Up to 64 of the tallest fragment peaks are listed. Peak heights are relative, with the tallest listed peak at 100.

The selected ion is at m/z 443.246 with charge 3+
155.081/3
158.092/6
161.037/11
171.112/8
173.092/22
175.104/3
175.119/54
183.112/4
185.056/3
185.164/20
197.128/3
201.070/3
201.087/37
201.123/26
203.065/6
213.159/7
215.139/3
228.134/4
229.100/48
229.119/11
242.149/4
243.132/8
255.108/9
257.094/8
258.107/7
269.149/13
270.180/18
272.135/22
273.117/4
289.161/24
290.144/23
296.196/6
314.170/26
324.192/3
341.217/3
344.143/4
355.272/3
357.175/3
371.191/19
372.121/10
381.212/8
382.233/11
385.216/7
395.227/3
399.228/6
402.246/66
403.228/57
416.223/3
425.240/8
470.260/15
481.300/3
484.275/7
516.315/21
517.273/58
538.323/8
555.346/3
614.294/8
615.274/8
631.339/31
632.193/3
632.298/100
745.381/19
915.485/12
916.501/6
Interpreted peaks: y5+ at 632.298 | y3+ at 402.246 | y4+ at 517.273 | y1+ at 175.119 | b2+ at 201.087 | int LD-CO at 201.123 | b3+ at 314.170 | y2+ at 289.161 | y2-NH3+ at 272.135 | a2+ at 173.092 | int LV-CO at 185.164 | y6+ at 745.381 | int LVG at 270.180 | b5+ at 470.260 | y8+ at 915.485 | int LD at 229.119 | y5-NH3+ at 615.274 | int GL at 171.112 | int EL at 243.132 | y5-H2O+ at 614.294 | int LV at 213.159 | y3-NH3+ at 385.216 | y1-NH3+ at 158.092 | int LDD at 344.143 | int LN at 228.134 | int EL-CO at 215.139 | b4-H2O+ at 395.227
Match: AELVGLLDDLNR
How sure: 99%
PTMs: none; Chemical formula: C57H98N16O20; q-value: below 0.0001; Source protein: Histidine phosphotransferase ChpT C-terminal domain-containing protein (SPO1983, Q5LRY7); Taxon: Ruegeria pomeroyi; Precursor neutral mass: 1326.716 Da; Order taken from the database: A1-E2

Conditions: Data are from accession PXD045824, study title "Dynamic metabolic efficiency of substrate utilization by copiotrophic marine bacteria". Species in the dataset: Alteromonas macleodii and Ruegeria pomeroyi DSS-3. Sample conditions: strain: DSS-3; material: cells; medium: acetate. Digested with trypsin. Instrument used: Orbitrap Fusion.